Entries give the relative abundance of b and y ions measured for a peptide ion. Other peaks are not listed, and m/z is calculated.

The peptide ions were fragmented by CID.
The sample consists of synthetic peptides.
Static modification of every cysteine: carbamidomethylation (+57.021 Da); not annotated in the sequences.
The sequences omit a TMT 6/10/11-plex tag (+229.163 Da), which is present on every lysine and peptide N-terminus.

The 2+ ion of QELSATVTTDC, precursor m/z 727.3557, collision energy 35
moz:294.075; y:14; id:y2 | moz:395.123; y:10; id:y3 | moz:487.271; y:1; id:b2 | moz:496.171; y:67; id:y4 | moz:595.239; y:10; id:y5 | moz:600.355; y:11; id:b3
moz:687.387; y:6; id:b4 | moz:696.287; y:14; id:y6 | moz:758.425; y:12; id:b5 | moz:767.324; y:3; id:y7 | moz:854.356; y:9; id:y8 | moz:859.472; y:11; id:b6
moz:958.541; y:100; id:b7 | moz:967.440; y:2; id:y9 | moz:1059.588; y:22; id:b8 | moz:1160.636; y:15; id:b9 | moz:1275.663; y:14; id:b10

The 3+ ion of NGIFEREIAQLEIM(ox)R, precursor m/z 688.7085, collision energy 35
moz:637.848; y:33; id:y10^2+ | moz:661.387; y:67; id:b4 | moz:750.922; y:33; id:b11^2+ | moz:790.430; y:33; id:b5 | moz:815.444; y:100; id:b12^2+ | moz:871.986; y:33; id:b13^2+
moz:945.503; y:33; id:b14^2+

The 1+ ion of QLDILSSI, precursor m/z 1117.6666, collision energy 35
moz:358.229; y:8; id:b1 | moz:471.313; y:9; id:b2 | moz:586.340; y:100; id:b3 | moz:699.424; y:65; id:b4 | moz:812.508; y:82; id:b5 | moz:899.540; y:45; id:b6
moz:986.572; y:26; id:b7